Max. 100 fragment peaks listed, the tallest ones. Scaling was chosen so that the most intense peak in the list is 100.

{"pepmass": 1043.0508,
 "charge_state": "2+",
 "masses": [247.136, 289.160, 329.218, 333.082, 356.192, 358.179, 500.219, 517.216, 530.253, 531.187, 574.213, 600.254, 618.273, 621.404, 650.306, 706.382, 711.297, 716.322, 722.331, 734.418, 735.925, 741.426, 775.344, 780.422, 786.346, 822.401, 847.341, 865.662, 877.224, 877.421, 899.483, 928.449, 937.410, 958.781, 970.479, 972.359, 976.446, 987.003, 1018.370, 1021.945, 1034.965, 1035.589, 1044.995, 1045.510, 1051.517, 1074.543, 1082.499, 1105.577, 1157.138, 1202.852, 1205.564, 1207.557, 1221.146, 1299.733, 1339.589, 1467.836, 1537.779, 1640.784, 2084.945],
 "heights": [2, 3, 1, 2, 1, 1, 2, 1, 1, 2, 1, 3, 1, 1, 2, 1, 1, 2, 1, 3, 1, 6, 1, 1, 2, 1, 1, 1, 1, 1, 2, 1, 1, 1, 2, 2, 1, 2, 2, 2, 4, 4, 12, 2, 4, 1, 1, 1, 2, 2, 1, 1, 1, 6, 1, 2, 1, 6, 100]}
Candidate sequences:
  DATASATPAPPAPPVPPVSSVR: high, 90%
PTMs: none
Chemical formula: C92H149N25O30
Mass error: -1.5 ppm
Intensity explained: 13%
Bonds covered: 6 of 21
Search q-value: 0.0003
From protein: Junction-mediating and regulatory protein (Jmy, A0A0R4J0V4)
Residues: 151-172
Neutral mass: 2084.087 Da
Residues the ladder does not order: D1-T3, A4-A6, P8-A9, P10-A12, P13-V15, P16-R22
Fragment annotation: 517.216 is b6, 600.254 is b7-H2O, 618.273 is b7, 734.418 is y15²⁺, 741.426 is y7, 899.483 is y19²⁺, 1051.517 is b12, 1299.733 is y13, 1467.836 is y15

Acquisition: Sample species: Mus musculus. Experimental condition: material: sperm from caudal epididymis; time: 8 weeks old; multiplexed genotypes: Tmem232 knockout and wild type. Enzymatic digestion was performed using trypsin. Recorded on timsTOF Pro. Charge deconvolution was applied to those fragments whose charge was readable.